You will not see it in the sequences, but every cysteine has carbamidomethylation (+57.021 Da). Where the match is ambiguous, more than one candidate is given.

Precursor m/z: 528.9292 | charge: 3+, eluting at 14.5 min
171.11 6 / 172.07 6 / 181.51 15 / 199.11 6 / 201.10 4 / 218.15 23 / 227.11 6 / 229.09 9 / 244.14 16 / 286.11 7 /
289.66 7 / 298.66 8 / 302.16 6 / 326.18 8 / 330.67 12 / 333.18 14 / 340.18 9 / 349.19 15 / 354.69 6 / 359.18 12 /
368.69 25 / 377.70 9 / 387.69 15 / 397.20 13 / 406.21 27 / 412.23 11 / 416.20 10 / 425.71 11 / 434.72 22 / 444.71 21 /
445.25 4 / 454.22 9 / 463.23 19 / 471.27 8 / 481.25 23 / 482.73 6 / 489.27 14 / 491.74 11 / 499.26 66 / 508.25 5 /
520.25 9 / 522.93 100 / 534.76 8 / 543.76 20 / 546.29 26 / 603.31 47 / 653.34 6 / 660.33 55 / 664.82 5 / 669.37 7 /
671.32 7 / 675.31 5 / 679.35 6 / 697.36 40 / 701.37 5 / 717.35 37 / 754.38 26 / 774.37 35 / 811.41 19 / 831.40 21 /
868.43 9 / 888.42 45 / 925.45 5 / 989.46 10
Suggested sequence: SRPASPTGGGGGGGGVDAK (firm, 99%)
Explained intensity: 94% | Backbone bonds with an ion: 14 of 18 | Neutral mass: 1583.766 Da | Stretches of unproven order: S1-R2, P3-A4, G15-V16, A18-K19
Labelled peaks: y2 (218.15), y3 (333.18), y5 (489.27), y6 (546.29), y7 (603.31), y7²⁺ (302.16), y8 (660.33), y8²⁺ (330.67), y9 (717.35), y9²⁺ (359.18), y10 (774.37), y10²⁺ (387.69), y11 (831.40), y11²⁺ (416.20), y12 (888.42), y12²⁺ (444.71), y13 (989.46), y14²⁺ (543.76), y17²⁺ (671.32), b2 (244.14), b4 (412.23), b5 (499.26), b6²⁺ (298.66), b7 (697.36), b7²⁺ (349.19), b8 (754.38), b8²⁺ (377.70), b9 (811.41), b9²⁺ (406.21), b10 (868.43), b10²⁺ (434.72), b11 (925.45), b11²⁺ (463.23), b12²⁺ (491.74), b13²⁺ (520.25), y14-H2O²⁺ (534.76), b2-NH3 (227.11), b5-H2O (481.25), b6-H2O²⁺ (289.66), b7-H2O (679.35), b7-H2O²⁺ (340.18), b8-H2O²⁺ (368.69), b9-H2O²⁺ (397.20), b10-H2O²⁺ (425.71), b11-H2O²⁺ (454.22), b12-H2O²⁺ (482.73), b17-H2O²⁺ (675.31), a5 (471.27), a7 (669.37), parent-H2O³⁺ (522.93), int(PT-CO) (171.11), int(GGG) (172.07), int(PT) (199.11), int(GGGG) (229.09)

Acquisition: The sample is from Chlamydomonas reinhardtii. Conditions of this sample: strain: CC-4422 (dhc1b-3, mt+); genotype: dhc1b-3 temperature-sensitive dynein-2 heavy chain mutant; material: cilia; treatment: 34 °C for 10 hours, in situ DSSO cross-linking; medium: Tris-acetate-phosphate (TAP); extract: DSSO cross-linked peptides, size exclusion chromatography fraction; fraction: SEC B12. The protein sample was treated with trypsin for digestion. Acquisition instrument: Orbitrap Eclipse.